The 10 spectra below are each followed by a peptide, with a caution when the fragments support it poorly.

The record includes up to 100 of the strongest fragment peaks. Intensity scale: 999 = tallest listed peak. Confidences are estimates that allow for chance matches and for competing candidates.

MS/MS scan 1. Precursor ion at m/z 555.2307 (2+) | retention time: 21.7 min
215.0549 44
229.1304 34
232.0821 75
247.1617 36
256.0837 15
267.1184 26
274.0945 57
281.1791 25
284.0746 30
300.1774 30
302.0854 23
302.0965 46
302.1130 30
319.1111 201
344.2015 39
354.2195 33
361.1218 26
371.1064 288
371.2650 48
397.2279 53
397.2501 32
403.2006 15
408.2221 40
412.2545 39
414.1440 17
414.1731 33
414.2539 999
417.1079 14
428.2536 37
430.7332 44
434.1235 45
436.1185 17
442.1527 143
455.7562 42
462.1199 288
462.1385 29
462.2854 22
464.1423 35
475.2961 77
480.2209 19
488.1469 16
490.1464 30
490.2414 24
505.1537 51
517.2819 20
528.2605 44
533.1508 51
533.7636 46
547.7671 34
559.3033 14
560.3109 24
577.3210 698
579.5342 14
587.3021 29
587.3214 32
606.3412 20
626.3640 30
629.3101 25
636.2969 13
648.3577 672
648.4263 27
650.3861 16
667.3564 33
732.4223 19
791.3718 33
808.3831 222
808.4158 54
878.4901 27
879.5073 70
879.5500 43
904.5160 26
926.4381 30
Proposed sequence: C[+39.9949]SAC[+57.0215]AYPAAR - speculative
Identified fragments:
- y4, 414.25
- y5 +Y, 577.32
- y6 +A, 648.36
- y7 +C[+57.0215], 808.38
- b3 +C[+39.9949]SA, 302.09
- b4 +C[+57.0215], 462.12
- b5 +A, 533.15
- y2-NH3, 229.13
- y4-NH3, 397.23
- y7-NH3, 791.37
- b3-H2O, 284.07
- a3, 274.09
- a4, 434.12
- int. SAC[+57.0215], 319.11

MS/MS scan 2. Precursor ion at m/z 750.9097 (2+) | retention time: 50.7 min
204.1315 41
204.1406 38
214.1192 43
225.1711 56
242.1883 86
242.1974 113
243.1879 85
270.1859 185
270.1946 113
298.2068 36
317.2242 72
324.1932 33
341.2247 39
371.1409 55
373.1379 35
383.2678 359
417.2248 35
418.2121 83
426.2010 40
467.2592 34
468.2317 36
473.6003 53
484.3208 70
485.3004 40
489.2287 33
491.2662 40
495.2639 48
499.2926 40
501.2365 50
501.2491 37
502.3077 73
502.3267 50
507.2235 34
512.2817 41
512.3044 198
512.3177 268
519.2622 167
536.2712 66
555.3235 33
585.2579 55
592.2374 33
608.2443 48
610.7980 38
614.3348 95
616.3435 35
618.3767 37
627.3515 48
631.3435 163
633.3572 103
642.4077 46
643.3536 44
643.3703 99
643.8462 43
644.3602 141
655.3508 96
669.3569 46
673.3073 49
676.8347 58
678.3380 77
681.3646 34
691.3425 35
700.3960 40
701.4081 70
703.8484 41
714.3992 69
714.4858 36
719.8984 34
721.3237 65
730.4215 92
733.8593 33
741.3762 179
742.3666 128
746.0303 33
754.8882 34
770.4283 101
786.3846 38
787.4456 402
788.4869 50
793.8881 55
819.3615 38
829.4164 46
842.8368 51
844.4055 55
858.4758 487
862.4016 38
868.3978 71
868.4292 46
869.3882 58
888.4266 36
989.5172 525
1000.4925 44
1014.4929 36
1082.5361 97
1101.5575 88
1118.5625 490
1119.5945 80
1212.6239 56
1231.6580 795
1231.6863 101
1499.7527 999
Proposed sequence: [+57.0215]-IVLEMAGVENALGK - fair
Identified fragments:
- y2 +GK, 204.13
- y3 +L, 317.22
- y5 +NA, 502.31
- y6 +E, 631.34
- y7 +V, 730.42
- y8 +G, 787.45
- y9 +A, 858.48
- y10 +M, 989.52
- y10²⁺, 495.26
- y11 +E, 1118.56
- y12 +L, 1231.66
- b2 +[+57.0215]-IV, 270.19
- b3 +L, 383.27
- b4 +E, 512.30
- b5 +M, 643.35
- b6 +A, 714.40
- y8-NH3, 770.43
- y11-NH3, 1101.56
- a2, 242.19
- a4, 484.32

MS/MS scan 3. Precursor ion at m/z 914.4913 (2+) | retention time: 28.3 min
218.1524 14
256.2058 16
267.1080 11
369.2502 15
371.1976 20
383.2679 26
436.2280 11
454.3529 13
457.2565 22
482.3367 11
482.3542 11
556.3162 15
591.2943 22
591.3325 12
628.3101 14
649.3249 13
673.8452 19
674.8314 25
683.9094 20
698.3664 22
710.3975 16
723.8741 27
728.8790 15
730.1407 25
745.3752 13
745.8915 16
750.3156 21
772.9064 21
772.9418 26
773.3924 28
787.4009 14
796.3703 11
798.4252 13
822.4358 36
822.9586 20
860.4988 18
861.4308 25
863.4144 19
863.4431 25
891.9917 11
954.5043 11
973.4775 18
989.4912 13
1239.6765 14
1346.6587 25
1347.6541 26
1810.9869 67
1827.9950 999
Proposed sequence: AIVVVGDK[+57.0215]QGNVGVGC[+57.0215]AK - speculative / AIVVVGD[+57.0215]KQGNVGVGC[+57.0215]AK - speculative
Localization is not certain.
Identified fragments under the best match:
- y2 +AK, 218.15
- y6, 591.29
- y9 +GNV, 861.43
- y10 +Q, 989.49
- y13 +GDK[+57.0215], 1346.66
- y15²⁺ +VV, 772.91
- y16²⁺ +V, 822.44
- b4, 383.27
- b5 +V, 482.34
- a3, 256.21
- precursor, 1828.00
- y13 13C, 1347.65

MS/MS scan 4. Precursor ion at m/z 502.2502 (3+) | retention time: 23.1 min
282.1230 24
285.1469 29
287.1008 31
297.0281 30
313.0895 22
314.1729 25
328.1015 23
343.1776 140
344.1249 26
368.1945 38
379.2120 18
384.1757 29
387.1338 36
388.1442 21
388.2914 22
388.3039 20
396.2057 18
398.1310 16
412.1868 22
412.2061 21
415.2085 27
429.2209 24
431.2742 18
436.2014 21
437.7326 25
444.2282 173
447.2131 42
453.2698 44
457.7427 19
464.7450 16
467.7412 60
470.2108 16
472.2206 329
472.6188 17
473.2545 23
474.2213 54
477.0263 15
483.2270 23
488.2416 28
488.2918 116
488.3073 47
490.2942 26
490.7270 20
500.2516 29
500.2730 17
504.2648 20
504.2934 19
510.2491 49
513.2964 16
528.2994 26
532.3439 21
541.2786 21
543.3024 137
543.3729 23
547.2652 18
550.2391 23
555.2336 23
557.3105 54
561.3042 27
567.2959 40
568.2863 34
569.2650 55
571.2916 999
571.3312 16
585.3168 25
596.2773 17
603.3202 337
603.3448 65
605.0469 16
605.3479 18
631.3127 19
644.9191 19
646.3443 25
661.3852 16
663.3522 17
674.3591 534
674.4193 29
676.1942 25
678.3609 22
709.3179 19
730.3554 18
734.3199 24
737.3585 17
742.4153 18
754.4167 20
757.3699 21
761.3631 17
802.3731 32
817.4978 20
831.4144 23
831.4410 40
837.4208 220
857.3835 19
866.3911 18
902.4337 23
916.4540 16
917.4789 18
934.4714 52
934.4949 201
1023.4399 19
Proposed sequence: ARDEVPYAN[+0.9840]GNGLK - firm
Identified fragments:
- y4, 431.27
- y5 +G, 488.29
- y6 +N[+0.9840], 603.32
- y7 +A, 674.36
- y8 +Y, 837.42
- y9 +P, 934.47
- y9²⁺, 467.74
- b3 +ARD, 343.18
- b4 +E, 472.22
- b5 +V, 571.29
- b7 +PY, 831.41
- b8 +A, 902.43
- a4, 444.23
- int. N[+0.9840]GN, 287.10
- int. N[+0.9840]GNG, 344.12
- int. RDEV, 500.25

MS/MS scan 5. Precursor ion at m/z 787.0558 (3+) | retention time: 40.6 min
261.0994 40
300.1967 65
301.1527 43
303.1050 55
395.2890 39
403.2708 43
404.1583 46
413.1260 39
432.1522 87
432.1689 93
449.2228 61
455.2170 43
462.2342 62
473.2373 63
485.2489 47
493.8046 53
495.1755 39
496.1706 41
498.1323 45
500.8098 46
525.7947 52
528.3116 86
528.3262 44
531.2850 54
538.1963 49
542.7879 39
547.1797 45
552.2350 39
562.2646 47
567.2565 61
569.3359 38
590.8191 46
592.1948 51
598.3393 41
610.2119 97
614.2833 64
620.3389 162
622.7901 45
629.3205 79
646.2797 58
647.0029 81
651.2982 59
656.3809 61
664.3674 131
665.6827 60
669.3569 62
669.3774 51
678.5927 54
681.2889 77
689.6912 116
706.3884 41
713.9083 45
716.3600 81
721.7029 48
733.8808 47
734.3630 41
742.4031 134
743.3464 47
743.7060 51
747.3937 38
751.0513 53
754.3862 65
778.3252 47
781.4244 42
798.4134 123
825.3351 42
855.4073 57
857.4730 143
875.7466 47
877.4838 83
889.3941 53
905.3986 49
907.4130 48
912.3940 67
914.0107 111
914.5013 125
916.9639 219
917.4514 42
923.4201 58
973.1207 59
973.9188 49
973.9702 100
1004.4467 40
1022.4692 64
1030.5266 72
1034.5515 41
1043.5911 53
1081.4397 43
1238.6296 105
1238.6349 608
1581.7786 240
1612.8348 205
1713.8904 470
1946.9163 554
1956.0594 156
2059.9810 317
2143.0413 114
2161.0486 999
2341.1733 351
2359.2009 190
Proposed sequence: VVTIDSYEDVPTYSEESLK[+57.0215]K - speculative / VVTIDSYEDVPTYSE[+57.0215]ESLKK - speculative / VVTIDSYEDVPTYSEE[+57.0215]SLKK - speculative
Localization is not certain.
Identified fragments under the best match:
- y7, 877.48
- y10 +PTY, 1238.63
- y11²⁺ +V, 669.36
- y13 +ED, 1581.78
- y16 +DSY, 1946.92
- y16²⁺, 973.97
- y17 +I, 2059.98
- y18 +T, 2161.05
- b3 +VVT, 300.20
- b5 +ID, 528.31
- b9, 1022.47
- y15-H2O²⁺, 907.41
- y18-H2O, 2143.04
- b9-H2O, 1004.45
- int. DSYE, 495.18

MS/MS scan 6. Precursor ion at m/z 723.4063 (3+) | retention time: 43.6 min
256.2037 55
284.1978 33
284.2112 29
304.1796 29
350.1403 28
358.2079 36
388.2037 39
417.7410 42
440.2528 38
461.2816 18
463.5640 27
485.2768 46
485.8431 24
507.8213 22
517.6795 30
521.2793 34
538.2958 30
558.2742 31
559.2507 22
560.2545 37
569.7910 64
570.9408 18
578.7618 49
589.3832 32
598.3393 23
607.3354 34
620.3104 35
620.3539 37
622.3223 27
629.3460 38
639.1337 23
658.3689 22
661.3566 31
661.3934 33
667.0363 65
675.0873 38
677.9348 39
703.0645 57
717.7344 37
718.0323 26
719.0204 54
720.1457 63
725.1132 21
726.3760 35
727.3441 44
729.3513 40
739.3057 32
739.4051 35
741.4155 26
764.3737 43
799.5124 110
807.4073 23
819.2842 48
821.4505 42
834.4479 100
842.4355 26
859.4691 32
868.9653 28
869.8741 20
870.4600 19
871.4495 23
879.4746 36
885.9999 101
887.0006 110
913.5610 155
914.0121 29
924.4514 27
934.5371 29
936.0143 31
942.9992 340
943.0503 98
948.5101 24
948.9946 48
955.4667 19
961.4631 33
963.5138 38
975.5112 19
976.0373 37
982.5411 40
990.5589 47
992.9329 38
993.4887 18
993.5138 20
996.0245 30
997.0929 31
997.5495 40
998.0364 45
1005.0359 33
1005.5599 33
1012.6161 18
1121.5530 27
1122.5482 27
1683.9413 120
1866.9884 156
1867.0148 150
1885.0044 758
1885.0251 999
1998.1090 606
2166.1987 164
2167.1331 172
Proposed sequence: [+57.0215]-IINSDEIQSVVNPIKKDAK - fair
Identified fragments:
- y4, 461.28
- y5 +K, 589.38
- y7 +PI, 799.51
- y8 +N, 913.56
- y9 +V, 1012.62
- y15, 1683.94
- y16²⁺ +S, 886.00
- y17 +N, 1885.00
- y17²⁺, 943.00
- y18 +I, 1998.11
- b2 +[+57.0215]-II, 284.20
- b4 +NS, 485.28
- b6 +DE, 729.35
- b7 +I, 842.44
- b17²⁺, 976.04
- y17-H2O, 1866.99
- y18-H2O²⁺, 990.56
- a2, 256.20
- precursor-NH3³⁺, 717.73

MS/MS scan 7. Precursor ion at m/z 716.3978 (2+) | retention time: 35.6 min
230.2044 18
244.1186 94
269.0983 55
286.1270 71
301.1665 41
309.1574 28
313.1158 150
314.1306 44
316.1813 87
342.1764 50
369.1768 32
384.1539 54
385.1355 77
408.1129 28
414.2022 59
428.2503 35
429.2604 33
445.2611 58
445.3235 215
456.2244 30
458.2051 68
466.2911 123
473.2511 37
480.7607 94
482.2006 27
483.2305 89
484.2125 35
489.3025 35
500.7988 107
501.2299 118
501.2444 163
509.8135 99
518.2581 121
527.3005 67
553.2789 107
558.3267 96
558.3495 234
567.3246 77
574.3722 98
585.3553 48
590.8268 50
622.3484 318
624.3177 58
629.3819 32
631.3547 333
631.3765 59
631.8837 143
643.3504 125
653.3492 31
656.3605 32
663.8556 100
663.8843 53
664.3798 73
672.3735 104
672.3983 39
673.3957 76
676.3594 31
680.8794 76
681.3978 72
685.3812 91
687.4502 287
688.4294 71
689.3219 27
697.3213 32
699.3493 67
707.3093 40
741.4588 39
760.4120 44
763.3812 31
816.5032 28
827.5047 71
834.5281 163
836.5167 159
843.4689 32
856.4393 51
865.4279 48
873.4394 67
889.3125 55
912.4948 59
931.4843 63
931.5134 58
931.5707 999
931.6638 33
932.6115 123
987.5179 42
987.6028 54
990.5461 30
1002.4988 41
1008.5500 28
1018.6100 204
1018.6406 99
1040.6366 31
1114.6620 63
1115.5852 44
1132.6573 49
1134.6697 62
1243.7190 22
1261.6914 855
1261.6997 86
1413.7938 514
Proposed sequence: AVENSPFLEK[+57.0215]LK - tentative / AVENSPFLEKLK[+57.0215] - speculative
Localization is not certain.
Identified fragments under the best match:
- y3 +K[+57.0215]LK, 445.32
- y4 +E, 574.37
- y5 +L, 687.45
- y6 +F, 834.53
- y7 +P, 931.57
- y7²⁺, 466.29
- y8 +S, 1018.61
- y8²⁺, 509.81
- y9 +N, 1132.66
- y10 +E, 1261.69
- y10²⁺, 631.35
- y11²⁺ +V, 680.88
- b4, 414.20
- b5 +S, 501.23
- b11²⁺, 643.35
- y6-H2O, 816.50
- y8-H2O²⁺, 500.80
- y10-H2O²⁺, 622.35
- y11-NH3²⁺, 672.37
- b5-H2O, 483.23
- b5-NH3, 484.21

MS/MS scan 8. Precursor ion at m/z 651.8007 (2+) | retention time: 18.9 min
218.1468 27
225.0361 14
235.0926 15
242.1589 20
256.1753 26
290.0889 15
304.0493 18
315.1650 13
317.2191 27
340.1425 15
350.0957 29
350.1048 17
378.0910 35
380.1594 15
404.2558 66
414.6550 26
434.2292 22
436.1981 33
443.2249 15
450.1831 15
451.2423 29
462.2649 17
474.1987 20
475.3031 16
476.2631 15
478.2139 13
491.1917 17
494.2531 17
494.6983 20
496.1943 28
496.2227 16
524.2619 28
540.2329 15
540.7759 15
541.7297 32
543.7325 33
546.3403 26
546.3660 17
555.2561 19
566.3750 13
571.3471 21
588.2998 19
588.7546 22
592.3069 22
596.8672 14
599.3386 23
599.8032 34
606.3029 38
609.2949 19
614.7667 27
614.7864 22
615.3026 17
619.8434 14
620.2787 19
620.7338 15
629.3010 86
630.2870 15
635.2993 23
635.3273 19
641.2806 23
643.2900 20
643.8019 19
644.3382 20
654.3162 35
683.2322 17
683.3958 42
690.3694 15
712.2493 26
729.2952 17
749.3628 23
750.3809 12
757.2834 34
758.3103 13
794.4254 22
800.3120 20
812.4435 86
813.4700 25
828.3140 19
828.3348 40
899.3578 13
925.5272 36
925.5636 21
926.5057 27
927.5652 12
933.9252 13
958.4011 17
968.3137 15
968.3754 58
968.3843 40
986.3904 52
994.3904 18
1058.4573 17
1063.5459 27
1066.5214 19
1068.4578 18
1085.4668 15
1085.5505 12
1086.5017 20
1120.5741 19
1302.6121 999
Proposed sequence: [+57.0215]-C[+57.0215]C[+57.0215]LEHAASVAK - good
Identified fragments:
- y2 +AK, 218.15
- y3 +V, 317.22
- y4 +S, 404.26
- y6 +AA, 546.34
- y7 +H, 683.40
- y8 +E, 812.44
- y9 +L, 925.53
- y10 +C[+57.0215], 1085.55
- b2 +[+57.0215]-C[+57.0215]C[+57.0215], 378.09
- b5 +LEH, 757.28
- b6 +A, 828.31
- b6²⁺, 414.66
- b7 +A, 899.36
- b7²⁺, 450.18
- b8 +S, 986.39
- b9 +V, 1085.47
- y8-H2O, 794.43
- b8-H2O, 968.38
- a2, 350.10
- a8, 958.40
- precursor-NH3²⁺, 643.29
- precursor, 1302.61

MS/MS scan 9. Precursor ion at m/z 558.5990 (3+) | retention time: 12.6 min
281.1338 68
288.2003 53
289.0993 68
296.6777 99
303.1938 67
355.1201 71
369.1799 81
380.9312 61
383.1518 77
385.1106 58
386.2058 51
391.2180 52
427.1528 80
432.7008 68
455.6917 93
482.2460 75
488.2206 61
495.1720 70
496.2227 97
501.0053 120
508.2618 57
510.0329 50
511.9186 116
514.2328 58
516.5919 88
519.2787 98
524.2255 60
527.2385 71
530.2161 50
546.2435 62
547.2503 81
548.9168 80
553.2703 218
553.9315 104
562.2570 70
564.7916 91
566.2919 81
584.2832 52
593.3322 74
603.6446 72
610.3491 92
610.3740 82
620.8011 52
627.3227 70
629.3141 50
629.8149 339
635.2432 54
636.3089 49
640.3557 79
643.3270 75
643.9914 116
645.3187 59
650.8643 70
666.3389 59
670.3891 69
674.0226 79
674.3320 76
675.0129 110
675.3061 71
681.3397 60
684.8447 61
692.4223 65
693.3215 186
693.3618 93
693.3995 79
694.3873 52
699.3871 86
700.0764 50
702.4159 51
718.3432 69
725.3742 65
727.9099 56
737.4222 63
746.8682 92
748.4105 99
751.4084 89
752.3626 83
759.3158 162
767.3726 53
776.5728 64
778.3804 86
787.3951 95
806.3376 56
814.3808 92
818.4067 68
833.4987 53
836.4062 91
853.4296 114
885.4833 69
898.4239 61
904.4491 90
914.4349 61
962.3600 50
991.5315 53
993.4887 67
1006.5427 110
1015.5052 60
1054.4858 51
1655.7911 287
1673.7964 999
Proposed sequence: C[+57.0215]QKEFQQDQH[+57.0215]LR - tentative
Identified fragments:
- y2 +LR, 288.20
- y4 +QH[+57.0215], 610.35
- y5 +D, 725.37
- y6 +Q, 853.43
- y8²⁺ +FQ, 564.79
- y9²⁺ +E, 629.31
- y10²⁺ +K, 693.36
- b2 +C[+57.0215]Q, 289.10
- b4 +KE, 546.24
- b5 +F, 693.32
- y4-NH3, 593.33
- y6-NH3, 836.41
- y7-H2O²⁺, 482.25
- y9-NH3²⁺, 620.80
- y10-NH3²⁺, 684.84
- b5-H2O, 675.31
- b8-NH3²⁺, 524.23
- precursor, 1673.80

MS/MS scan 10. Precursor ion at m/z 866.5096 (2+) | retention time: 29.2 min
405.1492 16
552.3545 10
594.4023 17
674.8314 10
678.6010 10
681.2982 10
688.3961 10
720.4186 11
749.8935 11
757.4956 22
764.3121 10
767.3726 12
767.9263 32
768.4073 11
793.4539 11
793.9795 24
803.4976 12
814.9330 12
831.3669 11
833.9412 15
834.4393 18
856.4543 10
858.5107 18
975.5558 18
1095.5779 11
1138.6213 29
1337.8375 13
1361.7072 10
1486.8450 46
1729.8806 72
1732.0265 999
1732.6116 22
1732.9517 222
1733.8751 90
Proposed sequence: KGPLVVYGTEGSK[+57.0215]IVK - speculative / KGPLVVYGTE[+57.0215]GSKIVK - speculative
Localization is not certain.
Identified fragments under the best match:
- y9, 975.56
- y10 +Y, 1138.62
- b6, 594.40
- b14, 1486.85
- b15²⁺ +V, 793.45
- precursor, 1732.03

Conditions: The origin of the sample is Arabidopsis thaliana. The study seeks proteins that interact with the kinase BSK1 in Arabidopsis. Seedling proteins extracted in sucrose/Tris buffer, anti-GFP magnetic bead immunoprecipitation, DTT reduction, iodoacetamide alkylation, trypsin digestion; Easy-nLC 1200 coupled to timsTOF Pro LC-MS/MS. Experimental condition: material: seedlings; time: 10 days; extract: anti-GFP immunoprecipitation. The peptides come from proteins digested with trypsin. Tandem mass spectra were obtained on timsTOF Pro by means of CID fragmentation.